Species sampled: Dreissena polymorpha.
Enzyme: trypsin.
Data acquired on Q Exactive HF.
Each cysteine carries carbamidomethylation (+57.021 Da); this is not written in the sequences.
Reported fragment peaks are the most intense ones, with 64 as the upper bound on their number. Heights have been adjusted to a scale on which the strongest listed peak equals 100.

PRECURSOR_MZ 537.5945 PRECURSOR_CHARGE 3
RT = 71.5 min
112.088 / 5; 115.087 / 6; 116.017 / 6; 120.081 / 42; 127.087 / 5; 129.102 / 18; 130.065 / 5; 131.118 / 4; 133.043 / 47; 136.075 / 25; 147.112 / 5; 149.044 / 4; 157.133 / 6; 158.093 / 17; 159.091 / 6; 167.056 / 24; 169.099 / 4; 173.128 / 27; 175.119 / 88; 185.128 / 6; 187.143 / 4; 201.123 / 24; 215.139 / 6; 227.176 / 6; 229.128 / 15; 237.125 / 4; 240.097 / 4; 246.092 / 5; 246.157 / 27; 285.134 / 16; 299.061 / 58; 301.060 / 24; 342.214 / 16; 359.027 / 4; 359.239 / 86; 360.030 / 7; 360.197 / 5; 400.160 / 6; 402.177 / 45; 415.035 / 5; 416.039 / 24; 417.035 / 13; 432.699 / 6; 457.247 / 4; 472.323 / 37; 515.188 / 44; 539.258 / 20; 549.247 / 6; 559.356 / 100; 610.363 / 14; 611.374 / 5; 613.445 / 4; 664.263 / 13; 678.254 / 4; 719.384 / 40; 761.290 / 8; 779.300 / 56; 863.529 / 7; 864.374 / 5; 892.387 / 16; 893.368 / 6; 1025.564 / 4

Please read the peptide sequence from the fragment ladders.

At charge 3+, a precursor m/z of 537.5945 gives a neutral mass of 1609.762 Da.

Here is the y series, read from the C-terminus and starting from water plus a proton (19.018):
y1 175.119: +156.101 = R
y2 246.157: +71.038 = A
y3 359.239: +113.082 = L/I
y4 472.323: +113.084 = L/I
y5 559.356: +87.033 = S
y6 719.384: +160.028 = C(+57.02)
From the last y ion to the intact peptide (MH+): 891.38 = an open gap

From the N-terminus, the b series, with one proton (1.007) as its origin:
b? 402.177: +401.170 = an open gap
b? 549.247: +147.070 = F
b? 664.263: +115.016 = D
b? 779.300: +115.037 = D
b? 892.387: +113.087 = L/I

These steps get as far as [gap 401.170]FDDLCSLLAR, leaving the gaps open. Each L may be isoleucine.

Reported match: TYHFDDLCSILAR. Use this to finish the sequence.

- TYH: calculated 401.170, observed 401.170
Total: 1609.756 Da calculated, 1609.762 Da from the precursor.

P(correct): 99%
Fragment annotation:
112.088 R-NH3 immonium
120.081 F immonium
133.043 C(cam) immonium
136.075 Y immonium
157.133 int(LA-CO)
158.093 y1-NH3
173.128 int(SI-CO)
175.119 y1
185.128 int(LA)
201.123 int(SI)
227.176 int(IL)
229.128 y2-NH3
237.125 a2
246.157 y2
285.134 int(HF)
342.214 y3-NH3
359.239 y3
360.197 y6++
400.160 int(HFD)
402.177 b3
472.323 y4
515.188 int(HFDD)
549.247 b4
559.356 y5
664.263 b5
719.384 y6
761.290 b6-H2O
779.300 b6
892.387 b7